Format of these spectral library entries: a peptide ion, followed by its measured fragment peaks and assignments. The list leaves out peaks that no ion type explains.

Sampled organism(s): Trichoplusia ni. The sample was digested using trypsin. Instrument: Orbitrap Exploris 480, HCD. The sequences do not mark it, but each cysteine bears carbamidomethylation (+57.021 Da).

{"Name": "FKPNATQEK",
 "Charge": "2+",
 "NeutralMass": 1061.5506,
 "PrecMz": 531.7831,
 "mz": [120.08,129.10,130.09,147.11,212.10,258.14,259.14,276.17,283.14,384.19,385.69,394.20,404.21,458.25,505.26,512.25,523.26,576.30,641.29,673.32,690.34],
 "height": [0.07,1.00,0.02,0.04,0.03,0.02,0.02,0.08,0.03,0.01,0.02,0.14,0.02,0.03,0.04,0.03,0.01,0.07,0.05,0.01,0.08],
 "ann": ["F immonium","y1-H2O","y1-NH3","y1","int. PN","y2-H2O","b2-NH3","b2","int. PNA","int. PNAT","y7-NH3^2+","y7^2+","y3","y8^2+","y4","int. PNATQ","precursor-NH3^2+","y5","int. PNATQE","y6-NH3","y6"]}
Conf.: almost certain

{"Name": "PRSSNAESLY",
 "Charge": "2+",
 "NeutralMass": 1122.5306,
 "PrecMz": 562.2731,
 "mz": [136.08,173.13,182.08,199.07,201.09,201.12,217.08,254.16,270.11,271.64,288.12,295.16,298.64,307.16,363.17,371.68,406.19,406.68,415.19,525.24,542.27,585.31,596.28,613.30,714.35,725.32,742.35,801.38,811.37,829.38,914.47,924.46,942.46],
 "height": [0.44,0.29,0.67,0.07,0.02,0.15,0.05,0.05,0.04,0.05,0.03,0.18,0.15,0.05,0.04,0.15,0.27,0.10,0.18,0.04,0.19,0.11,0.04,0.31,0.17,0.02,0.64,0.28,1.00,0.88,0.53,0.03,0.36],
 "ann": ["Y immonium","int. SL-CO","y1","int. ES-H2O","int. AE","int. SL","int. ES","b2","int. AES-H2O","b5^2+","int. AES","y2","b6-NH3^2+","b6^2+","b7-NH3^2+","b7^2+","b8-H2O^2+","b8-NH3^2+","b8^2+","b5-NH3","b5","a6","b6-NH3","b6","a7","b7-NH3","b7","a8","b8-H2O","b8","a9","b9-H2O","b9"]}
Conf.: almost certain

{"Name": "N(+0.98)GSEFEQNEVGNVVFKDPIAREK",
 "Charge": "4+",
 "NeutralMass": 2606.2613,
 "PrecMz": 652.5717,
 "mz": [120.08,129.10,145.06,147.11,172.07,173.06,199.07,214.12,216.10,217.08,226.08,242.08,243.11,244.09,249.12,260.09,271.14,276.17,277.12,357.22,364.15,370.21,371.12,389.13,478.78,490.26,503.29,508.20,518.19,536.20,552.31,601.85,647.23,665.24,708.41,713.43,728.41,736.91,777.94,786.45,793.30,828.46,842.47,850.97,907.35,907.99,956.56,963.51,1019.37,1036.39,1103.62,1202.69],
 "height": [0.36,0.20,0.13,0.06,0.14,0.14,0.11,0.06,0.08,0.08,0.12,0.09,0.06,0.11,0.07,0.11,0.32,0.08,0.09,0.13,0.07,0.12,0.15,0.14,0.06,0.07,0.18,0.07,0.07,0.12,0.17,0.29,0.11,0.11,0.13,0.98,0.12,1.00,0.07,0.47,0.09,0.33,0.10,0.17,0.09,0.16,0.19,0.07,0.06,0.12,0.35,0.15],
 "ann": ["F immonium","y1-H2O","a2","y1","int. GN","b2","int. SE-H2O","int. NV","int. NE-CO","int. SE","int. NE-H2O","b3-H2O","int. QN","int. NE","int. EF-CO","b3","int. VGN","int. FK","int. EF","y6^2+","int. SEF","int. VGNV","b4-H2O","b4","y8^2+","int. VFKD","y4","a5","b5-H2O","b5","y9^2+","y10^2+","b6-H2O","b6","y12^2+","y6","y13-NH3^2+","y13^2+","y14-NH3^2+","y14^2+","b7","y7","y15-NH3^2+","y15^2+","b8","y16^2+","y8","y17-NH3^2+","b9-NH3","b9","y9","y10"]}
Conf.: almost certain